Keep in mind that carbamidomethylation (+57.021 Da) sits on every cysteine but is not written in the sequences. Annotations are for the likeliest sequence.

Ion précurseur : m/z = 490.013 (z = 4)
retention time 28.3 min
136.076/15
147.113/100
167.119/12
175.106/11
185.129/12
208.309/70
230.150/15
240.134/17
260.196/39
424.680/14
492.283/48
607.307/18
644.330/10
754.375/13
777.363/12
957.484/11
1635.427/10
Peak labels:
y1 +K: 147.113
y2 +L: 260.196
y4 +TM: 492.283
y5 +D: 607.307
y6 +F: 754.375
b2 +TK: 230.150
int AI: 185.129
Possible identities:
- TKEKSDAIKTTFDTMLK (90%)
Mods: none | Elemental formula: C85H145N21O29S | Backbone bonds with an ion: 6 of 16 | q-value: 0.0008 | Protein match: Venom Protein (A0A646QC78) | Residues: 153-169 | Stretches of unproven order: T1-K2, E3-T11, T14-M15

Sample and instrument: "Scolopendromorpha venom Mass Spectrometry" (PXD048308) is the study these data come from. The sample: organism: Hemiscolopendra marginata; material: whole venom; extract: tryptic digest with spiked E. coli protein standards. Protease used: trypsin. Run on Q Exactive HF.